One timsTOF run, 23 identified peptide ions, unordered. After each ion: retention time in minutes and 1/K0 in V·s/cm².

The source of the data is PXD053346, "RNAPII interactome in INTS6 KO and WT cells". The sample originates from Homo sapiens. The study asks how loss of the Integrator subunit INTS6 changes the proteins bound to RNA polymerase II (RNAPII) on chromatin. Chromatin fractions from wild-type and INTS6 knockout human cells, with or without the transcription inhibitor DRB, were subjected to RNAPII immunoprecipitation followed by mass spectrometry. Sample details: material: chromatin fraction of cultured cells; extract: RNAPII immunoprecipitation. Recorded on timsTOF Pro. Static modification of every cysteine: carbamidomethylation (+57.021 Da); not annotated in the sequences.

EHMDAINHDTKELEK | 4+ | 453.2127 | 11.0 min | 0.728
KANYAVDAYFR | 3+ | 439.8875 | 20.5 min | 0.743
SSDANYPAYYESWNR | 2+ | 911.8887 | 25.0 min | 1.055
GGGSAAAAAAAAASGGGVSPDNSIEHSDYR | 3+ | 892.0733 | 20.4 min | 0.968
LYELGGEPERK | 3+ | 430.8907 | 14.4 min | 0.743
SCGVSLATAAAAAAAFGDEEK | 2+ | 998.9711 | 36.2 min | 1.146
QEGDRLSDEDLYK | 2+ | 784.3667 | 15.6 min | 0.981
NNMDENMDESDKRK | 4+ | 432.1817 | 6.5 min | 0.669
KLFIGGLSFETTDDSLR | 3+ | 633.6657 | 33.1 min | 0.842
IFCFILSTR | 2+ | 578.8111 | 35.4 min | 0.896
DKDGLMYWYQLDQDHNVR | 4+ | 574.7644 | 29.7 min | 0.831
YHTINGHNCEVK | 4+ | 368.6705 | 6.7 min | 0.691
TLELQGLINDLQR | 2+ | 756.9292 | 39.5 min | 1.021
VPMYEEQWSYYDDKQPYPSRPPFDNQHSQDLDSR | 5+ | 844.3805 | 26.7 min | 0.978
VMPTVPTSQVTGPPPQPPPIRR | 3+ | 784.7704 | 24.1 min | 0.920
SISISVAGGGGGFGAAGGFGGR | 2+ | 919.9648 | 30.3 min | 1.061
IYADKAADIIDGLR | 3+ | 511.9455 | 28.6 min | 0.824
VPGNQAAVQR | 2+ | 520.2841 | 7.6 min | 0.797
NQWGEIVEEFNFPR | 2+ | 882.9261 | 41.3 min | 1.063
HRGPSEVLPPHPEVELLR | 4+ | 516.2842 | 22.4 min | 0.887
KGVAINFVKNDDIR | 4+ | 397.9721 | 18.6 min | 0.763
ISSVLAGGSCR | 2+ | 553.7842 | 14.4 min | 0.832
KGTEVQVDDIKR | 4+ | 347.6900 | 10.0 min | 0.701